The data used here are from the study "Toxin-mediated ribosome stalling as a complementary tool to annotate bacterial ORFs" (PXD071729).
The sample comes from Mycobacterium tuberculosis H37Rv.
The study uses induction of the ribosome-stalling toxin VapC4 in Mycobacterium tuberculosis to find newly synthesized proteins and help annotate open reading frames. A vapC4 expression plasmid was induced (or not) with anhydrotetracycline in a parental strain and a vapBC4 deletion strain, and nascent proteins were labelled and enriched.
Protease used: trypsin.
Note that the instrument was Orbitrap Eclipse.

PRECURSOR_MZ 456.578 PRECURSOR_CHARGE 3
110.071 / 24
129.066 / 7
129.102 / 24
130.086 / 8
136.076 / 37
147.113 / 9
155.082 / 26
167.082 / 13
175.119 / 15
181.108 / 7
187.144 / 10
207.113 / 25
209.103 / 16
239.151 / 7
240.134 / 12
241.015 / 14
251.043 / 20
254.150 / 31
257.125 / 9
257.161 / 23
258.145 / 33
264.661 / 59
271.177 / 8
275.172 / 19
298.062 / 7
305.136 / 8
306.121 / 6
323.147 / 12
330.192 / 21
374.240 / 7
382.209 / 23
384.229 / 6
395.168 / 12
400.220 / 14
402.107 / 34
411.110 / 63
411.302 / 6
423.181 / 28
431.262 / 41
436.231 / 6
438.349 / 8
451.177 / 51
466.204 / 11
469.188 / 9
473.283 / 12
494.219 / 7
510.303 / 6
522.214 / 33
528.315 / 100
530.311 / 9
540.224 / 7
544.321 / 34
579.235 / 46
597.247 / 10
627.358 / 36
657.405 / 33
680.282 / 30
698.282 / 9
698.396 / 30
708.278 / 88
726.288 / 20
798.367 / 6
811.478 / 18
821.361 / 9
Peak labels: 175.119 is y1, 627.358 is y5, 698.396 is y6, 811.478 is y7, 271.177 is y2-NH3, 540.224 is b5-NH3, 207.113 is a2, 110.071 is Imm-H, 136.076 is Imm-Y
Interpretation: AYANHLAPQNIR
Assignment confidence: 90%
Mods: none | Calculated monoisotopic mass: 1366.7106 Da | Explained intensity: 15% | Cleavages seen: 4 of 11 | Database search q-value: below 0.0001 | Protein: Uncharacterized oxidoreductase Rv2750 (Rv2750, P9WGS5) | Residues: 183-194 | Taxon: Mycobacterium tuberculosis | Order not fixed by the main ion series: A1-H5, P8-I11
Looks chimeric with: EMAHAGELPGVQK/3 at m/z 456.23, with 147.113 is y1, 275.172 is y2, 374.240 is y3, 431.262 is y4, 469.188 is b4, 528.315 is y5, 597.247 is b6, 726.288 is b7